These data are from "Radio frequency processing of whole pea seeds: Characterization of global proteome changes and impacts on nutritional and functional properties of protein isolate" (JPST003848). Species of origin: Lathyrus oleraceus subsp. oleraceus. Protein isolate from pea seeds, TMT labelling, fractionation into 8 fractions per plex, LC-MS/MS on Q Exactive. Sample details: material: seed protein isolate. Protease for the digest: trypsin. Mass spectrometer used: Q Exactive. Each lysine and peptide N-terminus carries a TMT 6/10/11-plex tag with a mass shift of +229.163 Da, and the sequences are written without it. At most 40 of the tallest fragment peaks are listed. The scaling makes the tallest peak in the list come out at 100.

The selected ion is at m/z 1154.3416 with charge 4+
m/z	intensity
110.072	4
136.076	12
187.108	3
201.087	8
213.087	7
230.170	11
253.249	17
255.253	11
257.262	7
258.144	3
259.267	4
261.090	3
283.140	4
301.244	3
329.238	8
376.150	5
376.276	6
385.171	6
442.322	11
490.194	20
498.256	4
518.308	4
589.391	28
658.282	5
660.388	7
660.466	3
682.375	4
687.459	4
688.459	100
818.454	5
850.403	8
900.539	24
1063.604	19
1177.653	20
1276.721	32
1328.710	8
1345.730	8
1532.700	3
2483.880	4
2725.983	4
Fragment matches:
376.276	y1+ +K
329.238	b1+ +V
442.322	b2+ +I
589.391	b3+ +F
688.459	b4+ +V
900.539	b6+ +PD
1063.604	b7+ +Y
1177.653	b8+ +N
1276.721	b9+ +V
660.388	y4-CH4SO+
818.454	y6-CH4SO+
1345.730	b10-H2O+
301.244	a1+
660.466	a4+
187.108	int(VS)
201.087	int(AE)
213.087	int(PD)
258.144	int(SVA)
261.090	int(EM)
376.150	int(PDY)
385.171	int(PASE)
490.194	int(PDYN)
498.256	int(PASEL)
110.072	immonium H
136.076	immonium Y
230.170	whole tag
Best hit: VIFVPDYNVSVAEMLIPASELSQHISTAGM(+15.99)EASGTSNM(+15.99)K, very low, 20%; alternatively VIFVPDYNVSVAEM(+15.99)LIPASELSQHISTAGMEASGTSNM(+15.99)K, very low, 20%; alternatively VIFVPDYNVSVAEM(+15.99)LIPASELSQHISTAGM(+15.99)EASGTSNMK, very low, 20%
The peaks do not settle the modification site.